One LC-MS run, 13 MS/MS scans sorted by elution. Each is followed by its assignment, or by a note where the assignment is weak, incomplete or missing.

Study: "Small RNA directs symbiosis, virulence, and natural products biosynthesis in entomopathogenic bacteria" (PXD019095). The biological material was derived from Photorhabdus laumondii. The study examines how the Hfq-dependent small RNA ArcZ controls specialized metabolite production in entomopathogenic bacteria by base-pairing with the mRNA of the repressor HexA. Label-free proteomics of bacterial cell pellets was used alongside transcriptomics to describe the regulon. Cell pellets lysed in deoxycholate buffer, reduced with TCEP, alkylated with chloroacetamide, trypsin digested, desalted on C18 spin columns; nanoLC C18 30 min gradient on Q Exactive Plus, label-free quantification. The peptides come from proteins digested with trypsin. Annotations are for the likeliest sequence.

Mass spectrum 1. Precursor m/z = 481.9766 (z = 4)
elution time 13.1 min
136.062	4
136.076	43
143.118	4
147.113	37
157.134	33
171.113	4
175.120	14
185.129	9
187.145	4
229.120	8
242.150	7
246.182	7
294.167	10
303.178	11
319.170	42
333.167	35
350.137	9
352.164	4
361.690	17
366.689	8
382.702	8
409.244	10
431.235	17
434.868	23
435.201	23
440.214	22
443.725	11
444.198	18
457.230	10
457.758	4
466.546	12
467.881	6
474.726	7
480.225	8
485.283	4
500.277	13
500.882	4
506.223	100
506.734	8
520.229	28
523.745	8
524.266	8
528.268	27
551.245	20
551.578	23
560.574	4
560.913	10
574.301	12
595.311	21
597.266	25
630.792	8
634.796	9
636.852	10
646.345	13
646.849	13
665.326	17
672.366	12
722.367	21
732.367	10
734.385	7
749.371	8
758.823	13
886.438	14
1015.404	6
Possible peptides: none found

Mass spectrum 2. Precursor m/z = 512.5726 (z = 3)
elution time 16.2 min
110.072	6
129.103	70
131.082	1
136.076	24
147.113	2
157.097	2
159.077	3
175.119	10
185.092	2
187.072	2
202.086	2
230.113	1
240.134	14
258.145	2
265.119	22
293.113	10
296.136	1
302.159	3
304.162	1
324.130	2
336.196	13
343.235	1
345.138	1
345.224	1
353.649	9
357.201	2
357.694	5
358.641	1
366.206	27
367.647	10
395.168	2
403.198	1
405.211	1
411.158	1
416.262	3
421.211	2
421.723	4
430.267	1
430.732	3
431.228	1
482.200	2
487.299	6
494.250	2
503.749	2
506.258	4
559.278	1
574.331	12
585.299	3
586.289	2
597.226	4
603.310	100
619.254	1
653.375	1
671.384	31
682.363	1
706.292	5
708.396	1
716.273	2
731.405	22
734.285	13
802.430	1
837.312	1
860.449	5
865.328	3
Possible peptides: unidentified

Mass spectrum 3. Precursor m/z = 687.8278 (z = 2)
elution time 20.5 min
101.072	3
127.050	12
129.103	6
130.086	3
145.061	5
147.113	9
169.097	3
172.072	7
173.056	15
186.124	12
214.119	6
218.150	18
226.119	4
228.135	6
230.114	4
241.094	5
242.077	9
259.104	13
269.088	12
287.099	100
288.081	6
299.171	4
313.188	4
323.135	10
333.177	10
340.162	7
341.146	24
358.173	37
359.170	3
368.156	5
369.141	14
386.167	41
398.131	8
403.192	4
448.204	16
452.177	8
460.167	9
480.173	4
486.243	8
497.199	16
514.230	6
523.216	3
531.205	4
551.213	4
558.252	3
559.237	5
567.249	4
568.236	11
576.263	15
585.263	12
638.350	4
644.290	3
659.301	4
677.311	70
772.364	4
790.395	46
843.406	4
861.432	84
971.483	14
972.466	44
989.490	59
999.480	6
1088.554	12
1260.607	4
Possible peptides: none found

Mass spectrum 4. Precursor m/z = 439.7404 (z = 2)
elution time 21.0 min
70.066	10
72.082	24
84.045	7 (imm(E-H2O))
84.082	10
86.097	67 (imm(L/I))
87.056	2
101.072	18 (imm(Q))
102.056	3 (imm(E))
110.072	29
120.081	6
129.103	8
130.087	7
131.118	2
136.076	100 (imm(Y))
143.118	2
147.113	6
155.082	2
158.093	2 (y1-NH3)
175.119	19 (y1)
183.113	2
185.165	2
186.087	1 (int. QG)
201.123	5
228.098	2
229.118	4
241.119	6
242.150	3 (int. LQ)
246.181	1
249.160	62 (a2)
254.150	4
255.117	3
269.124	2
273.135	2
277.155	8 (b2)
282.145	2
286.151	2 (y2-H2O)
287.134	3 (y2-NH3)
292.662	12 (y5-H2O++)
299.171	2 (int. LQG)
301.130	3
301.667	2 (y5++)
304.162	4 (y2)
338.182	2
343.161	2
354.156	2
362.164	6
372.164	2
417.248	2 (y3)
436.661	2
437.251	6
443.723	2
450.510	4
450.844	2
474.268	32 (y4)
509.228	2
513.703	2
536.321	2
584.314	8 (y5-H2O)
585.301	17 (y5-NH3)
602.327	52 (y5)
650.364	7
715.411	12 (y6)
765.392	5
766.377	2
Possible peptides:
1. YLQGIER: 0.98
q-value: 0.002
Likely also present: LDNVVYR/2 at m/z 439.74, with b2 229.118, y2 338.182, b3 343.161, y3 437.251, y4 536.321, y5 650.364, y6 765.392

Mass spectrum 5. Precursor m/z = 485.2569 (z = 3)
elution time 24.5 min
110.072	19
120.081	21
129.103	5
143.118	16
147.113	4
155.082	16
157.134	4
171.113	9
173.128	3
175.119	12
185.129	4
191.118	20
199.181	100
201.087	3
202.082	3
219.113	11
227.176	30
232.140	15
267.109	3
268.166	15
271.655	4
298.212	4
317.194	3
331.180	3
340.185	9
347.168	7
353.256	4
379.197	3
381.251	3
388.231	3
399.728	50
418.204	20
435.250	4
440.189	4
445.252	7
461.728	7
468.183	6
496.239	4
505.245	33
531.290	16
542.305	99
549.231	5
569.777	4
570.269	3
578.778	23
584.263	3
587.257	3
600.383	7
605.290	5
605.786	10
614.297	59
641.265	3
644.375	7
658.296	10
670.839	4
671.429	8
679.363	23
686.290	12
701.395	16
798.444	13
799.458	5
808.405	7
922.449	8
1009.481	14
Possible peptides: no reliable match
A peptide near this m/z would explain some peaks: VAPGLIADGR/2 at m/z 484.78, with b2 171.113, y1 175.119, y2 232.140, b3 268.166, y3 347.168, y4 418.204, y5 531.290, y6 644.375, y7 701.395, y8 798.444

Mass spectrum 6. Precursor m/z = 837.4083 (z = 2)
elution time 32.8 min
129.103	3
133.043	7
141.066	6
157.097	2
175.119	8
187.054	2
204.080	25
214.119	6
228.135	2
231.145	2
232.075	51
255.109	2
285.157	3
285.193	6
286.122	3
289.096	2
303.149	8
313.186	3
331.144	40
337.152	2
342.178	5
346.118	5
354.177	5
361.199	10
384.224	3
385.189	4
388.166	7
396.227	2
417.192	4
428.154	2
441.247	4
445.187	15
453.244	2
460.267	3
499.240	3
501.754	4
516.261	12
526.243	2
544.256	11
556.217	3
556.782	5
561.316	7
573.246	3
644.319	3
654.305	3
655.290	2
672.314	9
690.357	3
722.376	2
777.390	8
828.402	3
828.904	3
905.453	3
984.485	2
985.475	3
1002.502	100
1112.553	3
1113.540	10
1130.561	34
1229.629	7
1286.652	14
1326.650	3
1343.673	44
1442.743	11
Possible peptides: unassigned

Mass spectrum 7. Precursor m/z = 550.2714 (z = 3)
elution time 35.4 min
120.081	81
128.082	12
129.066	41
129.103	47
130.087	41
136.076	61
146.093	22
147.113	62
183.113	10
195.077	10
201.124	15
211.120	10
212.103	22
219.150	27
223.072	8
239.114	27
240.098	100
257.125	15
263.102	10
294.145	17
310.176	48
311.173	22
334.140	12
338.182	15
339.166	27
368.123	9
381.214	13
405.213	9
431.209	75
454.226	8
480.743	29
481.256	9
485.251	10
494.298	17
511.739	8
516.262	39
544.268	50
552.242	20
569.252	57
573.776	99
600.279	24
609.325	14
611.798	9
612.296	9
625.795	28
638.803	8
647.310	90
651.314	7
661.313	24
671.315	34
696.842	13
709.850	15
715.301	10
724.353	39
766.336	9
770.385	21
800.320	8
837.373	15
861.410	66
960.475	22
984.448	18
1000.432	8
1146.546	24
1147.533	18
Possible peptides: unidentified

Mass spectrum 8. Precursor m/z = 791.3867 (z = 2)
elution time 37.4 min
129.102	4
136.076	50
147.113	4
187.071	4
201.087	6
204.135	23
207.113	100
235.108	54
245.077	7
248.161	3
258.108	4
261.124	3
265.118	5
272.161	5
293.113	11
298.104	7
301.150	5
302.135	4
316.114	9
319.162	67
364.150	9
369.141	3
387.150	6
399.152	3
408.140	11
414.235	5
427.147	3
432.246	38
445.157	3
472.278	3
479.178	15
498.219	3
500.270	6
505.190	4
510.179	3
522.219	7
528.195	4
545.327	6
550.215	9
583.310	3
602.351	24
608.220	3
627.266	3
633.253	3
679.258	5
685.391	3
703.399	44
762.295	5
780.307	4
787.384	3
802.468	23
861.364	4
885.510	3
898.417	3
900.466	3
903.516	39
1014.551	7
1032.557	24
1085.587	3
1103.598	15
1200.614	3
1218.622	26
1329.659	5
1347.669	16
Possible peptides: no confident match

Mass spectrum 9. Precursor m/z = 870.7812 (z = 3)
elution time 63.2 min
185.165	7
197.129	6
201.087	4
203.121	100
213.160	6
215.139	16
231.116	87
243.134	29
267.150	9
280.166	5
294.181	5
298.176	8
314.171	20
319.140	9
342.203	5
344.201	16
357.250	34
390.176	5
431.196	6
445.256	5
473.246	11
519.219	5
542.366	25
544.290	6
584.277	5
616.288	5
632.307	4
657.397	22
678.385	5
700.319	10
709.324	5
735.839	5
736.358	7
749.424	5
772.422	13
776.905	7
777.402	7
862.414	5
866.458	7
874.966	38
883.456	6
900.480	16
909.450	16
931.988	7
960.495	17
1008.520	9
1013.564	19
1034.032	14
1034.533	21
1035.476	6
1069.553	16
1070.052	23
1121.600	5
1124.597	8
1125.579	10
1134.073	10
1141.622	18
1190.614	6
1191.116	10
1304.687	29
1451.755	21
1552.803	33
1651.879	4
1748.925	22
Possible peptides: unassigned

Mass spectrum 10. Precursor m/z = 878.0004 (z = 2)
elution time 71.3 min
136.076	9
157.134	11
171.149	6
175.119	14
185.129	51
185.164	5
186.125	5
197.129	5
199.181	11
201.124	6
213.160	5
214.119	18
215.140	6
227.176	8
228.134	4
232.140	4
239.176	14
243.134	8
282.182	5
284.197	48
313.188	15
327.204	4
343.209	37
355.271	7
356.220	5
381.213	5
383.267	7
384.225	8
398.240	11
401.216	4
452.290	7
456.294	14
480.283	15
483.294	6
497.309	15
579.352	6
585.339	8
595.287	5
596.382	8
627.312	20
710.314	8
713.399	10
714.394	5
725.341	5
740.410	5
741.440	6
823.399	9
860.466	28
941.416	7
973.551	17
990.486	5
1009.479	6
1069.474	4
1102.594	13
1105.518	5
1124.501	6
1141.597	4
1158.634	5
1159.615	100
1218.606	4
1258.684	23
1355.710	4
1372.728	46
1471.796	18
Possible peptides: none found

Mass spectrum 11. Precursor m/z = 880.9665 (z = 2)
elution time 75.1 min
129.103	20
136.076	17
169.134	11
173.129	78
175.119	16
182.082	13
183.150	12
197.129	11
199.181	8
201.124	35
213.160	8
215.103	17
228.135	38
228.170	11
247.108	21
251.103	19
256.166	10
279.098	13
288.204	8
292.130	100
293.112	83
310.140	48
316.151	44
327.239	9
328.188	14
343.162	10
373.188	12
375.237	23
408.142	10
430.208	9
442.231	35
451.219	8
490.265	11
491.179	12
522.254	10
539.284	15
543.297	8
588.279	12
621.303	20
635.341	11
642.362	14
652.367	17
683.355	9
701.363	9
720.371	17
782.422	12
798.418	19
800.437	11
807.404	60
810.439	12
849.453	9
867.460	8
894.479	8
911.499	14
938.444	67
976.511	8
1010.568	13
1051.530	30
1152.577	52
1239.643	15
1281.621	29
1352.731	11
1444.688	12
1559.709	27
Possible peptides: none found
A peptide near this m/z would explain some peaks: TVDYETLMSVMDSLR/2 at m/z 880.42, with y1 175.119, b2 201.124, y2 288.204, b3 316.151, y3 375.237, y4 490.265, y5 621.303, y6 720.371, y7 807.404, y8 938.444, y9 1051.530, y10 1152.577, y11 1281.621, y12 1444.688, y13 1559.709

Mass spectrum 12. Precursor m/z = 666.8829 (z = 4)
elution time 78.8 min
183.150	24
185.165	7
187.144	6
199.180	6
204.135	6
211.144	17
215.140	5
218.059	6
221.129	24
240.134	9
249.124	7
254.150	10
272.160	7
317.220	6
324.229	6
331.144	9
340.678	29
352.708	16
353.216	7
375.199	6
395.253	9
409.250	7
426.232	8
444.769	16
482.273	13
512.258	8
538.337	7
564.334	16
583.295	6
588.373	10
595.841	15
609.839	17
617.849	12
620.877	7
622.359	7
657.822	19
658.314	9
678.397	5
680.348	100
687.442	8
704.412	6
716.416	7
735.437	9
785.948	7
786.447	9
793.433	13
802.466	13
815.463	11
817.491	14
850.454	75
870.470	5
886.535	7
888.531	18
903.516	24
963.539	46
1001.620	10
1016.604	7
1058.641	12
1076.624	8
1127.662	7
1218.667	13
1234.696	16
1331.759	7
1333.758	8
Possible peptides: unidentified
A peptide near this m/z would explain some peaks: TFPLNTPVLITDVSLAIGK/3 at m/z 667.05, with y2 204.135, b2 249.124, y3 317.220, y6 588.373, y7 687.442, y8 802.466, b8 870.470, y9 903.516, y10 1016.604

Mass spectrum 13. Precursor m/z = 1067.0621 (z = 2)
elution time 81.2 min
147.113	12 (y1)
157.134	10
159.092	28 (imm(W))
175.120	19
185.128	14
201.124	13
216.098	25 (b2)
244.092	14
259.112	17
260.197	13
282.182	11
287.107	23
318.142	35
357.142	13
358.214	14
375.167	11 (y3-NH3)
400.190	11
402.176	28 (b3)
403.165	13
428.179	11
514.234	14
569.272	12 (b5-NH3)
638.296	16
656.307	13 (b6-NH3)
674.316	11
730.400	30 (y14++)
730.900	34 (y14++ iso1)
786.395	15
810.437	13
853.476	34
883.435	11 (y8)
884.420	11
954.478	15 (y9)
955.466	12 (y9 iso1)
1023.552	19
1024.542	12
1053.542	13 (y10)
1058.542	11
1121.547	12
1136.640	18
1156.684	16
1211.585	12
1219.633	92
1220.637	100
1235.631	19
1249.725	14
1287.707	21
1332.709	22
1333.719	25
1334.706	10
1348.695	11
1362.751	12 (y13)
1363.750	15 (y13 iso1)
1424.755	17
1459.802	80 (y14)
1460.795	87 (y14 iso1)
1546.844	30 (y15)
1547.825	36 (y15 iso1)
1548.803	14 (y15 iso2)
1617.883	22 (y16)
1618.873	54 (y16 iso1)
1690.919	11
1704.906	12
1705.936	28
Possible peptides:
1. TNWLASPPLVVAYALSGNMK as its M+1 isotope: 0.90